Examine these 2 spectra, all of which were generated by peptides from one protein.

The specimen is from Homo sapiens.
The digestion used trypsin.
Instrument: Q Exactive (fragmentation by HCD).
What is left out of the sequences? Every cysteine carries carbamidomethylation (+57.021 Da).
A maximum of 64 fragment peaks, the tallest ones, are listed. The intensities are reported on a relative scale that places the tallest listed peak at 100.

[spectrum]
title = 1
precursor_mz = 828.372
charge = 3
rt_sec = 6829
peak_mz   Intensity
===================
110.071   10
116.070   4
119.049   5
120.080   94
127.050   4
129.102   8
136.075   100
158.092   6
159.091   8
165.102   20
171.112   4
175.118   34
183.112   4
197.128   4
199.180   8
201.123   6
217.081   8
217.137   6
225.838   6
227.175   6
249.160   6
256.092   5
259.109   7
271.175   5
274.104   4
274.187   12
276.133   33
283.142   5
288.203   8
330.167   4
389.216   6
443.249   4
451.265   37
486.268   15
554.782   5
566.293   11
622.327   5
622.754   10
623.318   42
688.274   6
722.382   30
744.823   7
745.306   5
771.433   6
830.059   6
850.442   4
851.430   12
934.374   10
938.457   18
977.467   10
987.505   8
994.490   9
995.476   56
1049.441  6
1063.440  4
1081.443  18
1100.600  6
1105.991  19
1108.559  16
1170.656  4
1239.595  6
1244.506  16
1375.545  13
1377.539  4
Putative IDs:
1. FQLEDDGEFYMIGSEVGN[Deamidated]YLR, probability 99%
Annotation: 120.080: imm F; 136.075: imm Y; 158.092: y(1)-NH3; 171.112: internal-IG; 175.118: y(1); 217.081: internal-SE; 256.092: internal-GSE-H2O; 259.109: b(2)-NH3; 271.175: y(2)-NH3; 274.104: internal-GSE; 276.133: b(2); 288.203: y(2); 389.216: b(3); 451.265: y(3); 554.782: y(10)²⁺; 566.293: y(4); 623.318: y(5); 722.382: y(6); 851.430: y(7); 934.374: b(8); 938.457: y(8); 977.467: y(9)-H2O; 995.476: y(9); 1063.440: b(9)-H2O; 1081.443: b(9); 1108.559: y(10); 1239.595: y(11); 1244.506: b(10); 1375.545: b(11)

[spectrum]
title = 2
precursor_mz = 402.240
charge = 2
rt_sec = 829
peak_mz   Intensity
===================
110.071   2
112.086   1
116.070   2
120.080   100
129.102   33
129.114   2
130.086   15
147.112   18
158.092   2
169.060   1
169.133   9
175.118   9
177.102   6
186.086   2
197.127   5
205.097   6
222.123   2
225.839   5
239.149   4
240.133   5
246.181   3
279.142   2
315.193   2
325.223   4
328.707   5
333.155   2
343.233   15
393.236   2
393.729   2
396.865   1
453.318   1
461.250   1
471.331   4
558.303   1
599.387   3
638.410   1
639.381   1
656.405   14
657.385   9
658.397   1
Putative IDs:
1. FGQKPVK, probability 99%
Annotation: 120.080: imm F; 129.102: y(1)-H2O; 130.086: y(1)-NH3; 147.112: y(1); 158.092: internal-GQ-CO; 169.133: internal-PV-CO; 177.102: a(2); 186.086: internal-GQ; 197.127: internal-PV; 205.097: b(2); 222.123: b(4)-H2O²⁺; 246.181: y(2); 325.223: y(3)-H2O; 328.707: y(6)²⁺; 333.155: b(3); 343.233: y(3); 393.236: p-H2O²⁺; 393.729: p-NH3²⁺; 453.318: y(4)-H2O; 461.250: b(4); 471.331: y(4); 558.303: b(5); 599.387: y(5); 639.381: y(6)-NH3; 656.405: y(6)

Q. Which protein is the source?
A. SWI/SNF-related matrix-associated actin-dependent regulator of chromatin subfamily B member 1 (SMARCB1, Q12824).

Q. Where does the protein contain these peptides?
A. FGQKPVK (10-16), FQLEDDGEFYMIGSEVGNYLR (17-37).

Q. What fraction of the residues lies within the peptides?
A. The protein has 385 residues and they cover 28 of them (7%).